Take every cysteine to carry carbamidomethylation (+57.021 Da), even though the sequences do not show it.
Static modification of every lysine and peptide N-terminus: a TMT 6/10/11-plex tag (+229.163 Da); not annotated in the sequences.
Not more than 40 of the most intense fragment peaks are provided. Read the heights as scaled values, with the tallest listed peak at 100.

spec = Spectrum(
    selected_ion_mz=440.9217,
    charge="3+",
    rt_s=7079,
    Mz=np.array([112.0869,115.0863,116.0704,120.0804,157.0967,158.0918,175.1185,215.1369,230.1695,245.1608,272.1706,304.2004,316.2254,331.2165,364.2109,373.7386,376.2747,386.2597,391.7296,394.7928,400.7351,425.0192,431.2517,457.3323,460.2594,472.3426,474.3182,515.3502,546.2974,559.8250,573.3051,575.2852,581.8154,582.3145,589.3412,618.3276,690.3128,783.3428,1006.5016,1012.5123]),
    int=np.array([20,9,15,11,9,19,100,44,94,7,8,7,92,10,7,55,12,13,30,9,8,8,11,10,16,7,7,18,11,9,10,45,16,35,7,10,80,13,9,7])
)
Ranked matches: {"TEDDVKR": 0.99}
Bonds covered: 5 of 6 | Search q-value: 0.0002 | Precursor neutral mass: 1319.743 Da | Residues the ladder does not order: V5-K6
Annotation: {"112.0869": "immonium R-NH3", "158.0918": "y1-NH3", "175.1185": "y1", "230.1695": "intact tag", "316.2254": "y3++", "331.2165": "b1", "373.7386": "y4++", "431.2517": "y5++", "457.3323": "int. VK", "460.2594": "b2", "515.3502": "y2-NH3", "575.2852": "b3", "690.3128": "b4"}

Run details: Biological source: Chlamydomonas reinhardtii. Recorded for this sample: method: TMT 6-plex, Q Exactive Plus. Protease: trypsin. Ions fragmented via HCD.